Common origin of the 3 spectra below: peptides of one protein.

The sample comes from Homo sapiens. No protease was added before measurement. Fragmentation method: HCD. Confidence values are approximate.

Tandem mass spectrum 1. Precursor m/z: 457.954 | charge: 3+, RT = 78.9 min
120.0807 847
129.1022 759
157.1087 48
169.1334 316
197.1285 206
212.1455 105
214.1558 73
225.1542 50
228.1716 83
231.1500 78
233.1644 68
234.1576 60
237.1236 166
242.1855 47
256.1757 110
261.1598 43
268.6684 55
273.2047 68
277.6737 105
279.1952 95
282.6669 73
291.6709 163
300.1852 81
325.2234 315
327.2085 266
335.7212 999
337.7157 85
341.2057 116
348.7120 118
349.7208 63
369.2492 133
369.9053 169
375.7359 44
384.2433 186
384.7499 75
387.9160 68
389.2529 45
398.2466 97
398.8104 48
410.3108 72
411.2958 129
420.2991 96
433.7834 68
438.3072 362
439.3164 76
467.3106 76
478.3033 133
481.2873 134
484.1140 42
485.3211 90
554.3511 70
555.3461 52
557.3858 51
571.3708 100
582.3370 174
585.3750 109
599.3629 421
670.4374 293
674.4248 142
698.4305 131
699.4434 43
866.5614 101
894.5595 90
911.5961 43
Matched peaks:
mz,ion
237.1236,y2
478.3033,y4
674.4248,y6
337.7157,y6^2
256.1757,b2
485.3211,b4
599.3629,b5
300.1852,b5^2
698.4305,b6
349.7208,b6^2
398.2466,b7^2
894.5595,b8
120.0807,b2-NH3^2
467.3106,b4-H2O
234.1576,b4-H2O^2
582.3370,b5-NH3
291.6709,b5-NH3^2
341.2057,b6-NH3^2
571.3708,a5
670.4374,a6
866.5614,a8
325.2234,int. PVK
389.2529,int. KLF
438.3072,int. PVKL
585.3750,int. PVKLF
Interpretation: RVKTNVPVKLFA
Estimated confidence: 0.99

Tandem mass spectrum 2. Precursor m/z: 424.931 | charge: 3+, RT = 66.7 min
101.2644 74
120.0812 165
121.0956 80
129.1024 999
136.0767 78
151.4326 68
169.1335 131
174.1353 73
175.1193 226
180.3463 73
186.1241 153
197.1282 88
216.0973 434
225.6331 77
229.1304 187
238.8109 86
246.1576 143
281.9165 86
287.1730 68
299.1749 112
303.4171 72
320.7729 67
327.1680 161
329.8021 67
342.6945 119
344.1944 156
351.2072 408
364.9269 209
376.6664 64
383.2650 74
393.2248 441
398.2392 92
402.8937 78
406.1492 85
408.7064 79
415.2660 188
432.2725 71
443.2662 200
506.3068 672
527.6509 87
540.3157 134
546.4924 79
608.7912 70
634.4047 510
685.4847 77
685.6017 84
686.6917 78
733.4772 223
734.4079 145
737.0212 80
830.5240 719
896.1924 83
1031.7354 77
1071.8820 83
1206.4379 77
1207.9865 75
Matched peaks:
mz,ion
175.1193,y1
246.1576,y2
393.2248,y3
506.3068,y4
634.4047,y5
733.4772,y6
830.5240,y7
344.1944,b3
443.2662,b4
540.3157,b5
229.1304,y2-NH3
327.1680,b3-NH3
432.2725,b8-NH3^2
415.2660,a4
169.1335,int. VP-CO
197.1282,int. VP
216.0973,int. TN
120.0812,Imm-F
Interpretation: KTNVPVKLFAR
Estimated confidence: 0.99

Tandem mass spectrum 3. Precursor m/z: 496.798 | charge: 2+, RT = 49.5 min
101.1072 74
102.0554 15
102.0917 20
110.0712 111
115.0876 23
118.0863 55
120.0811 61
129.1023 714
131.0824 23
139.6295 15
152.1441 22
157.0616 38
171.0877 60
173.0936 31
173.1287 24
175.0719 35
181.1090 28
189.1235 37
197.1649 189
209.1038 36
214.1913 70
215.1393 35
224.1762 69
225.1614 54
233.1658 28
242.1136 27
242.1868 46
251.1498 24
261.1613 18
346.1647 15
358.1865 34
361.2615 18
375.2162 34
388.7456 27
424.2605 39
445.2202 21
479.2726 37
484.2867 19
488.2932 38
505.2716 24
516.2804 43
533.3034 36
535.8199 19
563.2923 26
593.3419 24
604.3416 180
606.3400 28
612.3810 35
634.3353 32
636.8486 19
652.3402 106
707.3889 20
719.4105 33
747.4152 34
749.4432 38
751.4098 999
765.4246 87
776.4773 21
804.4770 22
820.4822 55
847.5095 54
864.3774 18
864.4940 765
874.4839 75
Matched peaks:
mz,ion
118.0863,y1
189.1235,y2
533.3034,y5
604.3416,y6
751.4098,y7
864.4940,y8
242.1868,b2
804.4770,b7
516.2804,y5-NH3
224.1762,b2-H2O
225.1614,b2-NH3
101.1072,a1
214.1913,a2
361.2615,a3
776.4773,a7
173.0936,int. TA
233.1658,int. LF-CO
261.1613,int. LF
375.2162,int. FAR
120.0811,Imm-F
Interpretation: KLFARSTAV
Estimated confidence: 0.99

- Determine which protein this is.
  RNA-binding protein Raly (RALY, Q9UKM9).

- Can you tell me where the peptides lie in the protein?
  RVKTNVPVKLFA (157-168), KTNVPVKLFAR (159-169), KLFARSTAV (165-173).

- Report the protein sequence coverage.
  Covered: 17 of 306 residues = 6%.